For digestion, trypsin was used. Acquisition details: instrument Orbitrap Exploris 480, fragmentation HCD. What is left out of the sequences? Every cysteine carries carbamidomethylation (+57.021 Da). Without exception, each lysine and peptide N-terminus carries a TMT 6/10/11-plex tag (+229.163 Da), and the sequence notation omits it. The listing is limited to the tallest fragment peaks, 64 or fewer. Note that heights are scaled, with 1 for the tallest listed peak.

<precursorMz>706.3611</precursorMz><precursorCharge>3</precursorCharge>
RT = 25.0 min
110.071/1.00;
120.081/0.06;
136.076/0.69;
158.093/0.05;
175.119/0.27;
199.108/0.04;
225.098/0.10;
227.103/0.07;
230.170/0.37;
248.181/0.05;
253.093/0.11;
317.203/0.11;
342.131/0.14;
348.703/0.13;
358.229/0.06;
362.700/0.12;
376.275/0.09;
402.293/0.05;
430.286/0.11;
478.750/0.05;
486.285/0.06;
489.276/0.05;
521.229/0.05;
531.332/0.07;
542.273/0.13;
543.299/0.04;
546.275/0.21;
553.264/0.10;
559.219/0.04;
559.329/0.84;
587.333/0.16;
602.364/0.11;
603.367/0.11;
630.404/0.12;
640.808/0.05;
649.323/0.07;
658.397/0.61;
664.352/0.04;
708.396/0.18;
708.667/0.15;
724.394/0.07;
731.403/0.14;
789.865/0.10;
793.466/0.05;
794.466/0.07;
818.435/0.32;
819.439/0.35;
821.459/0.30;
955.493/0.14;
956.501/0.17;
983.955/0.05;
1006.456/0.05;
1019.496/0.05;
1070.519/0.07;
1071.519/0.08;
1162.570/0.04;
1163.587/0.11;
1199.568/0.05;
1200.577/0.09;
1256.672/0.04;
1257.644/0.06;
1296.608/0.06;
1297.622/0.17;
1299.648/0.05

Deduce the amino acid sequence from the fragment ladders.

The neutral mass is 2116.061 Da for the 3+ precursor at m/z 706.3611.

From the C-terminus, the y series, with water plus one proton (19.018) as its origin:
y1 175.119: +156.101 = R
y? 489.276: +314.157 = perhaps Q + W (order unknown)
y? 602.364: +113.088 = L/I
y? 731.403: +129.039 = E
y? 818.435: +87.032 = S
y? 955.493: +137.058 = H
y? 1070.519: +115.026 = D
y? 1199.568: +129.049 = E
y? 1296.608: +97.040 = P
From: last y ion; to: whole peptide (MH+); difference: 820.46 = an unresolved gap

b series, read from the N-terminus, starting from a proton (1.007):
b1 317.203: +316.196 = S with the terminal +229.16
b2 430.286: +113.083 = L/I
b3 559.329: +129.043 = E
b4 658.397: +99.068 = V
b5 821.459: +163.062 = Y
b? 1162.570: +341.111 = an unresolved gap
b? 1299.648: +137.078 = H

What the steps support is SLEVYPEDHSEL[gap 314.157]R; they leave the rest open. Each L may be isoleucine.

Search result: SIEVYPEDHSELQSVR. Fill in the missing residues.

314.157 Da is QSV, whose residues add up to 314.159.
Total: 2116.064 Da calculated, 2116.061 Da from the precursor.

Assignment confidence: 0.99
Marked peaks:
175.119  y1
489.276  y4
602.364  y5
731.403  y6
818.435  y7
955.493  y8
1070.519  y9
1199.568  y10
1296.608  y11
317.203  b1
430.286  b2
559.329  b3
658.397  b4
821.459  b5
1162.570  b8
1299.648  b9
158.093  y1-NH3
402.293  a2
531.332  a3
630.404  a4
793.466  a5
199.108  internal PE-CO
225.098  internal HS
227.103  internal PE
253.093  internal DH
342.131  internal PED
110.071  Imm-H
136.076  Imm-Y
230.170  tag ion
956.501  y8 isotope
1071.519  y9 isotope